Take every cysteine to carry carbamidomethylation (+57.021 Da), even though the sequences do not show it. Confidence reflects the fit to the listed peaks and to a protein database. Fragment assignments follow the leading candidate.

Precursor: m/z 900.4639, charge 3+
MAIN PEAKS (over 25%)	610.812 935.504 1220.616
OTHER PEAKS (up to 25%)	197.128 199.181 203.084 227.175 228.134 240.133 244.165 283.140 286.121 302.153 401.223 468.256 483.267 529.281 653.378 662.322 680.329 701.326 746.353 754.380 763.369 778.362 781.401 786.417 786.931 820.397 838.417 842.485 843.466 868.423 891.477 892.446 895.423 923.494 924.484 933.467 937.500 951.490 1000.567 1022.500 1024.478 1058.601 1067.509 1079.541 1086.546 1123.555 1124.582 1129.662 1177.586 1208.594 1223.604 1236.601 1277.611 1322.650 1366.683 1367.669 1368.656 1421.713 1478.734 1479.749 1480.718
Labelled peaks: 203.08 = b2 | 228.13 = int(VQ) | 283.14 = int(QPG) | 286.12 = int(PGM) | 302.15 = b3 | 401.22 = b4 | 468.26 = y10^2 | 483.27 = y5 | 529.28 = b5 | 610.81 = y13^2 | 653.38 = y7 | 754.38 = b8 | 786.93 = y17-H2O^2 | 868.42 = b10 | 935.50 = y10 | 1022.50 = b12 | 1123.56 = y12 | 1208.59 = b14 | 1220.62 = y13 | 1366.68 = b16 | 1479.75 = b17
Possible identities:
  AMVVQPGAGGPGSVTGIPGMPGQGLPGGPR (prob. 0.90)
Modified residues: none
Elemental formula: C116H191N35O35S2
Calculated monoisotopic mass: 2698.3683 Da
Precursor error: +0.6 ppm
Backbone bonds with an ion: 14 of 29
Order not fixed by the main ion series: A1-M2, P6-A8, P11-G12, S13-V14, T15-G16, G19-M20, P21-Q23, G24-L25, P26-R30
Likely co-fragmented peptide: YIYDRCPVIAAVGPVENLTDYNR, charge 3, m/z 900.11; its peaks: 895.42 = y7 | 1277.61 = y11 | 1322.65 = b11 | 1421.71 = b12 | 1478.73 = b13

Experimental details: The sample comes from Nasonia vitripennis. Digest: trypsin. Measurements were performed with Q Exactive HF as the instrument.